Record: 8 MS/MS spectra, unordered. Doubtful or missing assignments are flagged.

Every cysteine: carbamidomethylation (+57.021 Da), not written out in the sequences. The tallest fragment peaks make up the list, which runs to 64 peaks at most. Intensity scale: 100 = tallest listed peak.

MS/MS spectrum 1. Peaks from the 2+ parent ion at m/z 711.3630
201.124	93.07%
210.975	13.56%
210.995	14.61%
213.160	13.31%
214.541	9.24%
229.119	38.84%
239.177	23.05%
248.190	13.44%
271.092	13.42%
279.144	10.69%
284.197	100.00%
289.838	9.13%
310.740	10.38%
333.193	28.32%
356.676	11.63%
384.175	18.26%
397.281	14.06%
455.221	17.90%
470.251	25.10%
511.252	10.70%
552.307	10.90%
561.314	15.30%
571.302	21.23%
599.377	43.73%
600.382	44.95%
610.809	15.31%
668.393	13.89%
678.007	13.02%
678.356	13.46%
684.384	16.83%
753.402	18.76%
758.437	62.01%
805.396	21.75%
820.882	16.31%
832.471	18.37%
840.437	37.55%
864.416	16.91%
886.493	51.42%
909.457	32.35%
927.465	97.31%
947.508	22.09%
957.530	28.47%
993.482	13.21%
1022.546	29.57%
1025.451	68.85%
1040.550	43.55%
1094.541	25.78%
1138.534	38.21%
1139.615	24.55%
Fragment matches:
ion	m/z
b3	284.197
y8-H3PO4	927.465
y8	1025.451
y9-H3PO4	1040.550
y9	1138.534
y7-H3PO4	840.437
y2	333.193
y3	470.251
y10-H3PO4	1139.615
y4	571.302
y6-H3PO4	753.402
y5	684.384
b4	397.281
Peptide call: LAVLSSS(ph)LTHWK
Est. probability: 0.95
Source protein: Ragulator complex protein LAMTOR1 (LAMTOR1, Q6IAA8)
Residues the ladder does not order: L1-V3, S5-S7, W11-K12

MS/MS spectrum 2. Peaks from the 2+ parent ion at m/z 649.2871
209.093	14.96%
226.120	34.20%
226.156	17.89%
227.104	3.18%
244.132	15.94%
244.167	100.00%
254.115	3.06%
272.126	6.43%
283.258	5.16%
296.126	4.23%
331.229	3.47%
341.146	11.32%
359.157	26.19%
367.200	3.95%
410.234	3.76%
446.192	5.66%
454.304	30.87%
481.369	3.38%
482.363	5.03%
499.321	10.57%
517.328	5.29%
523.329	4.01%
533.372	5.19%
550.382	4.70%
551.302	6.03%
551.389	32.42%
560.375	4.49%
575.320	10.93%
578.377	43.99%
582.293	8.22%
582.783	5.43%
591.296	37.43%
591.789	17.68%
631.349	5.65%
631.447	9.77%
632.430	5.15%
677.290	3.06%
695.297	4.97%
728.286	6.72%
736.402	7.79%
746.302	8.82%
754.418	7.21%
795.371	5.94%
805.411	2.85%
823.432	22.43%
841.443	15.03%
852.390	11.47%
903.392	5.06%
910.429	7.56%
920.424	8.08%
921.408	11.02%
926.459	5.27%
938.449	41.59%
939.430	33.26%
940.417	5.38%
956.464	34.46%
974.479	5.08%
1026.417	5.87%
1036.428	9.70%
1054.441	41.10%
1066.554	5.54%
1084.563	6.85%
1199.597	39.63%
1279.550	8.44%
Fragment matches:
ion	m/z
y2	244.167
y10	1054.441
y10-H3PO4	956.464
b2-H2O	226.120
y9	939.430
y4	454.304
b3	359.157
y2-H2O	226.156
y11++	591.789
b2	244.132
y9-H3PO4	841.443
y8	852.390
b3-H2O	341.146
y9-H2O	921.408
y10-H2O	1036.428
b8-H3PO4	746.302
y8-H3PO4	754.418
y11-H3PO4	1084.563
y7	795.371
b4	446.192
y11-H2O++	582.783
y5-H3PO4	523.329
b2-NH3	227.104
b7	677.290
Peptide call: DKDSGSSS(ph)PLPK
Est. probability: 0.90
Other candidates: DKDSGS(ph)SSPLPK, 0.05
These differ only in where the modification sits.
Source protein: Glucocorticoid-induced transcript 1 protein (GLCCI1, Q86VQ1)
Residues the ladder does not order: P9-L10, P11-K12

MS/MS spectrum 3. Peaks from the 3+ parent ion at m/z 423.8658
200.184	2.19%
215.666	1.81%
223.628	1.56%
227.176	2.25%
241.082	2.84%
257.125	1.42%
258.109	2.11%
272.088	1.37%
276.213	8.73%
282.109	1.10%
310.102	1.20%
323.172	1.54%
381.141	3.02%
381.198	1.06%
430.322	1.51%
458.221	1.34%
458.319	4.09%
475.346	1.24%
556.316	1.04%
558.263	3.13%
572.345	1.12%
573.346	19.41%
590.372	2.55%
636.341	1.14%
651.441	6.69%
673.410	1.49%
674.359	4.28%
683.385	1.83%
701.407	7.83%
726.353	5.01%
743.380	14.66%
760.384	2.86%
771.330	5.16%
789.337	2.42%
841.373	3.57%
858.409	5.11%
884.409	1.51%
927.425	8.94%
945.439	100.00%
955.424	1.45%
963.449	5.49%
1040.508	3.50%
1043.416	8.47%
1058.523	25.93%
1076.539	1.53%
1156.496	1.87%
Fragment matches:
ion	m/z
y8-H3PO4	945.439
y9-H3PO4	1058.523
y6-H2O	743.380
y8	1043.416
y7-H2O	858.409
y5	674.359
y4-NH3	558.263
b2	227.176
y9	1156.496
y3++	223.628
y6++	381.198
Peptide call: LIS(ph)DSVERDR
Est. probability: 0.70
Other candidates: LISDS(ph)VERDR, 0.30
These differ only in where the modification sits.
Source protein: Zinc finger CCCH domain-containing protein 13 (ZC3H13, Q5T200)

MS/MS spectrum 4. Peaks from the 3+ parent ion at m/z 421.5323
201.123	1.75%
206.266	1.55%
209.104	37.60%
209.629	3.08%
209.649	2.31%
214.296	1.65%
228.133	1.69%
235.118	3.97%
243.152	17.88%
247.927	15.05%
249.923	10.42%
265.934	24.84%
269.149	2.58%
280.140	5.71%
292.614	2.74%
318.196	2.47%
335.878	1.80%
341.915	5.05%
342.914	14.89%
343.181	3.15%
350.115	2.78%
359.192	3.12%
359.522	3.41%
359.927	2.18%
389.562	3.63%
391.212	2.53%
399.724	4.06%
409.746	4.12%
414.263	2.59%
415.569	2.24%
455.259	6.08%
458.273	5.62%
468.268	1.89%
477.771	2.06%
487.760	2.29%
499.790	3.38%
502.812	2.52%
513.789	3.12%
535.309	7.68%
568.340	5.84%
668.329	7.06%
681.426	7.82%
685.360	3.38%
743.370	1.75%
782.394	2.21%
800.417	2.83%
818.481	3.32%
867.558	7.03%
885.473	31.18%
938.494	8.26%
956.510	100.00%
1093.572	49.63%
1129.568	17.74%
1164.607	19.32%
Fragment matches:
ion	m/z
y9-H3PO4	956.510
y10-H3PO4	1093.572
b2	209.104
y8-H3PO4	885.473
y4++	243.152
b3	280.140
y7-H3PO4++	399.724
y6-H3PO4	685.360
y6-H3PO4++	343.181
y4-NH3	468.268
int(SL)	201.123
Peptide call: AHASLMS(ph)PGRR
Est. probability: 0.99
Source protein: Protein NPAT (NPAT, Q14207)
Residues the ladder does not order: A1-H2, S4-S7, P8-R11

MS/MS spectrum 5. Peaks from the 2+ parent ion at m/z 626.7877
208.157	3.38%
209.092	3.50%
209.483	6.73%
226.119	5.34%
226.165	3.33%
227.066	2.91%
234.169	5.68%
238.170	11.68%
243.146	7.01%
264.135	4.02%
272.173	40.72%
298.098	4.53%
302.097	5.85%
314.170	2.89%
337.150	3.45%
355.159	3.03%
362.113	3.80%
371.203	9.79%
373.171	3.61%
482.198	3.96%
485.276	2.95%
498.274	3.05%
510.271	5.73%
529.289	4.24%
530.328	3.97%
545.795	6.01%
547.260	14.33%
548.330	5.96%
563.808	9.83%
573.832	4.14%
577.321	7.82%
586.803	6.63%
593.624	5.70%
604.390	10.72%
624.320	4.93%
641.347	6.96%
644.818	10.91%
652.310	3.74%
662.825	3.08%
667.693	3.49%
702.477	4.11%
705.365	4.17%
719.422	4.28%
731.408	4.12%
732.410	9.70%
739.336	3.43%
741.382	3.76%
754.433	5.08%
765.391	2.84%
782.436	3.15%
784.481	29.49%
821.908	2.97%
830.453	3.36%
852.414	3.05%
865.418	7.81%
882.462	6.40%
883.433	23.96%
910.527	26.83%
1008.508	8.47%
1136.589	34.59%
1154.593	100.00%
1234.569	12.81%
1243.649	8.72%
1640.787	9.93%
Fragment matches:
ion	m/z
y2	272.173
y9-H3PO4	910.527
b9-H3PO4	883.433
y9	1008.508
y6-H3PO4	641.347
b3	302.097
y7-H3PO4	754.433
b9-H2O++	482.198
y6	739.336
y7	852.414
b2-H2O	227.066
Peptide call: EDGVLGSRS(ph)PR
Est. probability: 0.90
Other candidates: EDGVLGS(ph)RSPR, 0.10
These differ only in where the modification sits.
Source protein: Protein FAM193A (FAM193A, P78312)
Residues the ladder does not order: E1-D2, G6-S9, P10-R11

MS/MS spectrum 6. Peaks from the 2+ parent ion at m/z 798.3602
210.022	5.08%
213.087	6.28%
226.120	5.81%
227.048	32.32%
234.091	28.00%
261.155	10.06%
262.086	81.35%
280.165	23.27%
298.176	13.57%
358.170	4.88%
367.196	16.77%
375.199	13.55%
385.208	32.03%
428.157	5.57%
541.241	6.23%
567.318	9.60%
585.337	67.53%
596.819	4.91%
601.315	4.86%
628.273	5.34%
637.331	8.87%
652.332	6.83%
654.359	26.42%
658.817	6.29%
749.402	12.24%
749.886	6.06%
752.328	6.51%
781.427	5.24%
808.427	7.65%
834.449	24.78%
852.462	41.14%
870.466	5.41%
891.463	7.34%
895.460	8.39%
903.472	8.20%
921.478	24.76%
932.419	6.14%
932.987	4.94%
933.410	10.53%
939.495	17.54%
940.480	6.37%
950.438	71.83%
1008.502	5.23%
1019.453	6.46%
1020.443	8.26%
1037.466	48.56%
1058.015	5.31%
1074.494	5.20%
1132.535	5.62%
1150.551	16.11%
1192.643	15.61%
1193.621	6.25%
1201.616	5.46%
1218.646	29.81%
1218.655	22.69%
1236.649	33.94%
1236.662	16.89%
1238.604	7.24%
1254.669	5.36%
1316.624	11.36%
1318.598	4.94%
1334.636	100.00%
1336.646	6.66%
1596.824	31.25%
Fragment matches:
ion	m/z
y12	1334.636
b2	262.086
y8	950.438
y5	585.337
y9	1037.466
y8-H3PO4	852.462
int(PSLS)	385.208
a2	234.091
y6-H3PO4	654.359
int(PSL-H2O)	280.165
y9-H3PO4	939.495
y12-H3PO4	1236.662
y10	1150.551
int(PSL)	298.176
y3	375.199
y12-H2O	1316.624
y8-NH3	933.410
y2	261.155
y9-NH3	1020.443
y6	752.328
y9-H2O	1019.453
y12-H2O++	658.817
b5-H2O	541.241
y8-H2O	932.419
y10-H2O	1132.535
b4-H2O	428.157
b6-H2O	628.273
y3-NH3	358.170
Peptide call: TCPSLSPTS(ph)PLNNK
Est. probability: 0.99
Source protein: E3 SUMO-protein ligase PIAS1 (PIAS1, O75925)
Residues the ladder does not order: T1-C2, P3-S4, P7-T8, P10-L11, N13-K14

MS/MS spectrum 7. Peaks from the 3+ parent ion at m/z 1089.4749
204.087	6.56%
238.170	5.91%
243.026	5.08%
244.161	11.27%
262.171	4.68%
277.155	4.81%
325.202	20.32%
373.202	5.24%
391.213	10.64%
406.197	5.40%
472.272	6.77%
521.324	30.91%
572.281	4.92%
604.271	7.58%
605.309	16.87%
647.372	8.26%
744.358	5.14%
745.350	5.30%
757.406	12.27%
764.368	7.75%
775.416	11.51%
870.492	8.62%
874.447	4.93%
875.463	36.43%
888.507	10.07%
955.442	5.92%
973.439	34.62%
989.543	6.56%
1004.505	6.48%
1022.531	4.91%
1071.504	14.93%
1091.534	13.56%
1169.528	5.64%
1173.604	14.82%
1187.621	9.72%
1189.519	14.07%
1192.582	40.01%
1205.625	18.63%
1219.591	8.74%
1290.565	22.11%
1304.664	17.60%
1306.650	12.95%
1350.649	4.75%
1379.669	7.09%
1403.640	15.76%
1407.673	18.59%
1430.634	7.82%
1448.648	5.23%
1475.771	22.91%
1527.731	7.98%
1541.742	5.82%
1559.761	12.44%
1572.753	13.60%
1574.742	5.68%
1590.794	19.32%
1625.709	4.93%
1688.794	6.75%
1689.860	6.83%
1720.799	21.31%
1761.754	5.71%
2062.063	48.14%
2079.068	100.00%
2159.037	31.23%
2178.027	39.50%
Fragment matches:
ion	m/z
b17	1720.799
b14	1407.673
y10-H3PO4	1071.504
b12	1219.591
y5	604.271
a14	1379.669
y16-H3PO4	1761.754
b16-NH3	1574.742
y13-H3PO4	1448.648
b7	744.358
b5	572.281
Peptide call: RNSVDTATSSSLSTPSEPLS(ph)PTSS(ph)LGEERN
Est. probability: 0.25
Other candidates: RNSVDTATSSSLSTPSEPLS(ph)PTS(ph)SLGEERN, 0.20; RNSVDTATSSSLSTPSEPLS(ph)PT(ph)SSLGEERN, 0.10
These differ only in where the modification sits.

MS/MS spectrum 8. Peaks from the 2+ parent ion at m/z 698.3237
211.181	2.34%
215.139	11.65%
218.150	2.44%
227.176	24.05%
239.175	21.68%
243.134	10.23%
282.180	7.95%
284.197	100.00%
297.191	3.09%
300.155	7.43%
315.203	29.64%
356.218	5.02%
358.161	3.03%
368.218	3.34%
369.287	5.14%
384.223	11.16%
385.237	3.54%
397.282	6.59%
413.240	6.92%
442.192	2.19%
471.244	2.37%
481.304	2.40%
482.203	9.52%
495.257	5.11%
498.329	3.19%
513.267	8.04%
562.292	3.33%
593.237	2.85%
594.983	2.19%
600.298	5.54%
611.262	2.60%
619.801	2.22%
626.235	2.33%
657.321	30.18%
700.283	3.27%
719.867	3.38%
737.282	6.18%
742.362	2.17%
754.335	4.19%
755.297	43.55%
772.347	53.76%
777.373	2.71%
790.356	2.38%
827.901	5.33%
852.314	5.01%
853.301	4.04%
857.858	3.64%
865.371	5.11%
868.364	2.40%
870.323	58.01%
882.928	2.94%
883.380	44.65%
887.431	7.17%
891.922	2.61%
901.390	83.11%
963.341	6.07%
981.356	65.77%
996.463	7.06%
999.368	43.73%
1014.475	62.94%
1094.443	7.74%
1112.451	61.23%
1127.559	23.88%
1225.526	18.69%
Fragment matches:
ion	m/z
b3	284.197
y9-H3PO4	901.390
y9-H2O	981.356
y10-H3PO4	1014.475
y10	1112.451
y8	870.323
y8-H3PO4	772.347
y9	999.368
y7	755.297
y7-H3PO4	657.321
y3	315.203
int(IL)	227.176
y11-H3PO4	1127.559
y11	1225.526
int(LE-CO)	215.139
y4-H3PO4	384.223
int(LE)	243.134
y4	482.203
y5-H3PO4	513.267
y10-H2O	1094.443
b4	397.282
y7-H2O	737.282
y6-H3PO4	600.298
a4	369.287
int(LLE)	356.218
y8-H2O	852.314
y8-NH3	853.301
y3-H2O	297.191
int(LED)	358.161
y5-H2O	593.237
y2	218.150
int(LLED)	471.244
Peptide call: GILLEDGSES(ph)PAK
Est. probability: 0.99
Source protein: Retinoblastoma-like protein 2 (RBL2, Q08999)
Residues the ladder does not order: G1-I2, G7-E9, A12-K13

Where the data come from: Sample origin: Homo sapiens. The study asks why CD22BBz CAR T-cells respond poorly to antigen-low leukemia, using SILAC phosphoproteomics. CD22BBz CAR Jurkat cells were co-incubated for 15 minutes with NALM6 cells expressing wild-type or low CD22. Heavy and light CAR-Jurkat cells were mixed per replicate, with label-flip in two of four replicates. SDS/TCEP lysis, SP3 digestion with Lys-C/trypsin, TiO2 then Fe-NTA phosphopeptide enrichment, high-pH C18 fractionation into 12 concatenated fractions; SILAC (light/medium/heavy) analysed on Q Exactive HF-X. Protease: trypsin. Instrument = Q Exactive HF-X. Fragments with a clear isotope pattern were recalculated as singly charged ions.